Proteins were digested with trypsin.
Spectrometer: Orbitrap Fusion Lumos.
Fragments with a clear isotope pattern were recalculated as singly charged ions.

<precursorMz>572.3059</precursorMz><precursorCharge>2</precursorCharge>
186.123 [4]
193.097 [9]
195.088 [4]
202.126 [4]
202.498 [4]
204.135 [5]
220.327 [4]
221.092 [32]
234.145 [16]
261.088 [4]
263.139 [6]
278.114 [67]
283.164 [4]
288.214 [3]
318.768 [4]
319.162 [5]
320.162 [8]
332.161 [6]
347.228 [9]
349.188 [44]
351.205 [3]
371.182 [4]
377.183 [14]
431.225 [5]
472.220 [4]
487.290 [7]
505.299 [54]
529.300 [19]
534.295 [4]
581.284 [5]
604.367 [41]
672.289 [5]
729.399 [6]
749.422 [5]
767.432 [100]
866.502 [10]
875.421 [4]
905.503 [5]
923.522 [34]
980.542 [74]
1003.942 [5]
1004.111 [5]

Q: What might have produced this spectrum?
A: YGGVYVGTLSK
Certainty: confident, 99%

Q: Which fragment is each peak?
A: [(193.097, "a2"), (221.092, "b2"), (234.145, "y2"), (263.139, "internal VY"), (278.114, "b3"), (320.162, "internal GVY"), (347.228, "y3"), (349.188, "a4"), (377.183, "b4"), (487.290, "y5-H2O"), (505.299, "y5"), (604.367, "y6"), (749.422, "y7-H2O"), (767.432, "y7"), (866.502, "y8"), (905.503, "y9-H2O"), (923.522, "y9"), (980.542, "y10")]